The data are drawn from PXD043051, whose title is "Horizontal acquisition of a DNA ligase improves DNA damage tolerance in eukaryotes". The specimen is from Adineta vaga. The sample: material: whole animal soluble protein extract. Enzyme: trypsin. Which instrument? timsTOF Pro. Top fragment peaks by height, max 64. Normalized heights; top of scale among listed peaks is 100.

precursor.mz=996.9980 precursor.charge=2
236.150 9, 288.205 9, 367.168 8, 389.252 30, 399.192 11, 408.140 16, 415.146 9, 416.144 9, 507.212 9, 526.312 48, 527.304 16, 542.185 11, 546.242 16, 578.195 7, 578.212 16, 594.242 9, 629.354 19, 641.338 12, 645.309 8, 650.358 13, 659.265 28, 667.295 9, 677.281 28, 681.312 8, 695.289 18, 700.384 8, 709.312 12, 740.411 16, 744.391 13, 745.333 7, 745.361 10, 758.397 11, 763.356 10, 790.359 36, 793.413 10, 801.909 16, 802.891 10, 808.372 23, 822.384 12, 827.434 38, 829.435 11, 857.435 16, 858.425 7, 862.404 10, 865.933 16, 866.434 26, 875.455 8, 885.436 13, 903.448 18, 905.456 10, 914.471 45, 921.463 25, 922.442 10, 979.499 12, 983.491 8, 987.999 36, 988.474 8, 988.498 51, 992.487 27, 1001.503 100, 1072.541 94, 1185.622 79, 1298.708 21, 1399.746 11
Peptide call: VYEDSTLLASSSVDHTIR (0.99)
Formula: C85H137N23O32 | Theoretical neutral mass: 1991.9800 Da | Share of listed intensity explained: 69% | Measured neutral mass: 1991.981 Da | Order taken from the database: V1-Y2, E3-D4, I17-R18
Peak annotations:
| m/z | ion |
|---|---|
| 1001.503 | y9 |
| 1072.541 | y10 |
| 1185.622 | y11 |
| 988.498 | prec-H2O++ isotope |
| 526.312 | y4 |
| 914.471 | y8 |
| 827.434 | y7 |
| 790.359 | b7-H2O |
| 987.999 | prec-H2O++ |
| 389.252 | y3 |
| 677.281 | b6-H2O |
| 992.487 | b9 |
| 866.434 | y16++ isotope |
| 921.463 | b8 |
| 808.372 | b7 |
| 1298.708 | y12 |
| 903.448 | b8-H2O |
| 695.289 | b6 |
| 408.140 | internal YED |
| 865.933 | y16++ |
| 740.411 | y6 |
| 641.338 | y5 |
| 1399.746 | y13 |
| 667.295 | a6 |
| 288.205 | y2 |
| 507.212 | b4 |
| 594.242 | b5 |
| 700.384 | y13++ |
| 983.491 | y9-H2O |
| 988.474 | prec-NH3++ |